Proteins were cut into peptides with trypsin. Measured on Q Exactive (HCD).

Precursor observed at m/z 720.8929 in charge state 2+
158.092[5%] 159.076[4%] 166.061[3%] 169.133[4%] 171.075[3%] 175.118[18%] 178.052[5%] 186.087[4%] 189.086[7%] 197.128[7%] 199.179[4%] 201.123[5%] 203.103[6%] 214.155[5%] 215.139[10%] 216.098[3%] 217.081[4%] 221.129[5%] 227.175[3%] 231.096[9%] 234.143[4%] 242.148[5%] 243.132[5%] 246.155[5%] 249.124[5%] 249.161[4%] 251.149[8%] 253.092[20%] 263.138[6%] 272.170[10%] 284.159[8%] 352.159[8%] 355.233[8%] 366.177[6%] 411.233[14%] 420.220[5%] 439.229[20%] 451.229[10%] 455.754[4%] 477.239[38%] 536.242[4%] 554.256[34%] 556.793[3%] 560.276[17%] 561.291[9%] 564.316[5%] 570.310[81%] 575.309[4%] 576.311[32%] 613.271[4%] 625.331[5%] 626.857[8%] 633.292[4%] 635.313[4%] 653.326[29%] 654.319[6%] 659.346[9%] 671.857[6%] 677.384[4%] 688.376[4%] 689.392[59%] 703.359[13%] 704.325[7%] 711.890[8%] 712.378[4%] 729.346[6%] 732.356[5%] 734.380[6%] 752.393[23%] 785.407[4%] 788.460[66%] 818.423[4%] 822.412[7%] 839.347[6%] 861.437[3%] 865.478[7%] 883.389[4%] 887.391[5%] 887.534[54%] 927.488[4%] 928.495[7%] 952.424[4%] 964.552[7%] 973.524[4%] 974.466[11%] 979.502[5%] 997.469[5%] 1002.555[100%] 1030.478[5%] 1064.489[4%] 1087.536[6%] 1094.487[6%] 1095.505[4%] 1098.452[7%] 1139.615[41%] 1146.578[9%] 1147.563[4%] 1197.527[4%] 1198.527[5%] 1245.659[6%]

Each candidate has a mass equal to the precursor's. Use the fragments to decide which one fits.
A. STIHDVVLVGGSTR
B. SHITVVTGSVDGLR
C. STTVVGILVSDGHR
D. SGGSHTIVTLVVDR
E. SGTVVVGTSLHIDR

It's A: STIHDVVLVGGSTR. Matched b and y fragment ions: 19 for A, 4 for B, 4 for C, 2 for D and 2 for E.

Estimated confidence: confident
Fragment ions: 158.092 (y_1-NH3+) | 171.075 (b_2-H2O+) | 175.118 (y_1+) | 189.086 (b_2+) | 197.128 (int TI-H2O) | 215.139 (int TI) | 251.149 (int IH) | 253.092 (int HD) | 284.159 (b_3-H2O+) | 352.159 (int HDV) | 366.177 (int IHD) | 411.233 (a_4+) | 420.220 (y_4+) | 439.229 (b_4+) | 451.229 (int HDVV) | 477.239 (y_5+) | 536.242 (b_5-H2O+) | 554.256 (b_5+) | 570.310 (y_11++) | 576.311 (y_6+) | 625.331 (a_6+) | 626.857 (y_12++) | 635.313 (b_6-H2O+) | 653.326 (b_6+) | 677.384 (y_13++) | 689.392 (y_7+) | 711.890 (parent-H2O++) | 712.378 (parent-NH3++) | 734.380 (b_7-H2O+) | 752.393 (b_7+) | 788.460 (y_8+) | 865.478 (b_8+) | 887.534 (y_9+) | 964.552 (b_9+) | 1002.555 (y_10+) | 1139.615 (y_11+)